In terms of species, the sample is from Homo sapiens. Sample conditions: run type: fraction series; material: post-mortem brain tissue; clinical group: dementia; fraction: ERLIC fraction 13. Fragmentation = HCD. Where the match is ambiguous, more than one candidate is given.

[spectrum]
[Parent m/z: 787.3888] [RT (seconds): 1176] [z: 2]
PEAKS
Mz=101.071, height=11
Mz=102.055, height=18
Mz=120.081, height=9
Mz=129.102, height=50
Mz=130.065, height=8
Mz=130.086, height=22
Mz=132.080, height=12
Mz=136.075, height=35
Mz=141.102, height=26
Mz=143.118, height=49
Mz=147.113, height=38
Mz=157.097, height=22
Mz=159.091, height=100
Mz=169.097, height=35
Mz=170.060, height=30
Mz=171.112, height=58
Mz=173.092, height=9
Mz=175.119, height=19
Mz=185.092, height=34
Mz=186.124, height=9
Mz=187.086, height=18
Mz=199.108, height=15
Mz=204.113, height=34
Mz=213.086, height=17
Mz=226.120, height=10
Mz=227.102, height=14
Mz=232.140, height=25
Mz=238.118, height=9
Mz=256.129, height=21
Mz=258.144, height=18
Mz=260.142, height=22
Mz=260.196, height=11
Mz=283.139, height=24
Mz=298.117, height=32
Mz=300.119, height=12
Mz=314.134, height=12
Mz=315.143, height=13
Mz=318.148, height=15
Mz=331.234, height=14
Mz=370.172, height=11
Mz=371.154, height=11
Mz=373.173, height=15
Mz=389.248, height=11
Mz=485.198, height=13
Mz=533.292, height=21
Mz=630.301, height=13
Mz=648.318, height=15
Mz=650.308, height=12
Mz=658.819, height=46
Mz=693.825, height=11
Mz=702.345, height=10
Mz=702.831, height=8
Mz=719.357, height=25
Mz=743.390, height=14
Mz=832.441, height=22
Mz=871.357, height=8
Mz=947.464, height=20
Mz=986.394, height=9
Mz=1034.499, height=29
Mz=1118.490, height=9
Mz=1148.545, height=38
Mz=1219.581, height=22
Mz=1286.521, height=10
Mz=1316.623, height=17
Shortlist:
1. AVSPANSDLAN[Deamidated]SDALK (0.99)
Chemical formula: C65H108N18O27; Monoisotopic mass: 1572.7631 Da; Error: -0.1 ppm; Share of listed intensity explained: 46%; Protein's organism: Homo sapiens; Observed mass: 1572.763 Da; Residues the ladder does not order: A1-V2, S12-D13
Interpreted peaks: 171.112 b2, 129.102 y1-H2O, 143.118 a2, 658.819 y13²⁺, 1148.545 y11, 147.113 y1, 1034.499 y10, 719.357 y7, 283.139 internal PAN, 130.086 y1-NH3, 1219.581 y12, 832.441 y8, 533.292 y5, 256.129 internal SPA, 947.464 y9, 258.144 b3, 1316.623 y13, 648.318 y6, 331.234 y3, 485.198 internal PANSD, 650.308 y13-NH3²⁺, 693.825 y14-NH3²⁺, 260.196 y2, 370.172 internal SPAN, 238.118 internal SPA-H2O